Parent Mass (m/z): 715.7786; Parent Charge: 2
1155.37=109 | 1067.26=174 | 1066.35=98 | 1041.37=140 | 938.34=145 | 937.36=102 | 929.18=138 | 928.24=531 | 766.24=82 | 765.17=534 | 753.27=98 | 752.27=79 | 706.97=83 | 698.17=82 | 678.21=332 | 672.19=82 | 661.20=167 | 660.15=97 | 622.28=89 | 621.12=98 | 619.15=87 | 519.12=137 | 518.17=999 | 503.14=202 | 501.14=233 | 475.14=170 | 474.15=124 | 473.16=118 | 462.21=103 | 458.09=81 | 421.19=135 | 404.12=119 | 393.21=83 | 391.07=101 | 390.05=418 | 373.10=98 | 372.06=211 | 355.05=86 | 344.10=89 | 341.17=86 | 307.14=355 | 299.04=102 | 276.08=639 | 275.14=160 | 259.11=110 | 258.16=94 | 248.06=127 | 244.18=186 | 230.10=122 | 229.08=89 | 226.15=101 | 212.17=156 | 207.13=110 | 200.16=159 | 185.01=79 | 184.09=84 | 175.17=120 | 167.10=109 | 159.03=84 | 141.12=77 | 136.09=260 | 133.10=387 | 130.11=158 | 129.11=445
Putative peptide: DC[+57.0215]NLYSC[+57.0215]PNC[+57.0215]K, probability 99%
Modifications: carbamidomethylation on C2, carbamidomethylation on C7 and carbamidomethylation on C10; Calculated mass: 1429.5425 Da; Precursor mass error: +0.1 ppm; Explained intensity: 60%; Cleavages seen: 8 of 10; Order not shown by the fragments: D1-C2, C10-K11
Peak labels: {"y1-H2O": 129.11, "Y immonium": 136.09, "a2": 248.06, "b2": 276.08, "y2": 307.14, "b3-H2O": 372.06, "b3": 390.05, "b3 13C": 391.07, "y3-NH3": 404.12, "y3": 421.19, "a4": 475.14, "y4-NH3": 501.14, "b4": 503.14, "y4": 518.17, "y4 13C": 519.12, "y5-NH3": 661.20, "y5": 678.21, "precursor-H2O²⁺": 706.97, "b6": 753.27, "y6": 765.17, "y6 13C": 766.24, "y7": 928.24, "y7 13C": 929.18, "y8": 1041.37, "y9": 1155.37}

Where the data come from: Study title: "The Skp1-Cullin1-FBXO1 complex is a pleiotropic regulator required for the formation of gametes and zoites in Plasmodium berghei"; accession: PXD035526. The sample was sourced from Plasmodium berghei anka. Sample details: strain: ANKA; extract: anti-HA co-immunoprecipitation. Fragment m/z values are accurate only to about 0.5.